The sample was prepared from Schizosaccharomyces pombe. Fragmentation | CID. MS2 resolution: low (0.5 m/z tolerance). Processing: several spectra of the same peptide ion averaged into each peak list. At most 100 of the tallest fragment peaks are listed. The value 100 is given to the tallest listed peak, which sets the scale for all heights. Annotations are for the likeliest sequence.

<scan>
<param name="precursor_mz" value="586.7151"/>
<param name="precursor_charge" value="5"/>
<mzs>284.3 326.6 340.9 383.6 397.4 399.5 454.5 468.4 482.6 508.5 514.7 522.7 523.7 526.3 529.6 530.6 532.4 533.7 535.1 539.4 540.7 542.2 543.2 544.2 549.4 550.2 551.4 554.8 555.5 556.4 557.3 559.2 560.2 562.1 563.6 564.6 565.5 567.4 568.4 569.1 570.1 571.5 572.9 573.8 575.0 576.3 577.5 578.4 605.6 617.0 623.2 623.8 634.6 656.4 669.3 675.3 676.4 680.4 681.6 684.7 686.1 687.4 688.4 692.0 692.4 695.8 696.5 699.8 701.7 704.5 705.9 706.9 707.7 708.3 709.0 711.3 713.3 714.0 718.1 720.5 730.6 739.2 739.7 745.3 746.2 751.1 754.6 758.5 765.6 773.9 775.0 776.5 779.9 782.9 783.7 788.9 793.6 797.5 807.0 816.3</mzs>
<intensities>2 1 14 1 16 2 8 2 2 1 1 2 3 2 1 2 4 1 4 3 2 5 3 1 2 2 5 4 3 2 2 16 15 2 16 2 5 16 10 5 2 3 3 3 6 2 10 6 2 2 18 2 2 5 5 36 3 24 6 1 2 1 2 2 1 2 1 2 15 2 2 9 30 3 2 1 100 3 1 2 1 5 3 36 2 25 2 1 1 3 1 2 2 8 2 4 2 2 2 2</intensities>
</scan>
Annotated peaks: 797.5 -> y8 | 675.3 -> y19^3+ | 713.3 -> y20^3+ +N | 751.1 -> y21^3+ +I | 567.4 -> b5 | 680.4 -> b6 +L | 340.9 -> b6^2+ | 793.6 -> b7 +I | 397.4 -> b7^2+ | 707.7 -> b13^2+ | 623.2 -> y17^3+ or b17^3+ | 681.6 -> b6 isotope
Proposed sequence: TRPLVLINGVVHDM(ox)TGFEHPGGQGLLR
Confidence: 99%
Modifications: oxidation on M14 | Elemental formula: C129H209N39O37S | Monoisotopic mass: 2928.5392 Da | Share of listed intensity explained: 47% | Protein match: Probable acyl-CoA desaturase (SPCC1281.06c, O94523) | Protein's organism: Schizosaccharomyces pombe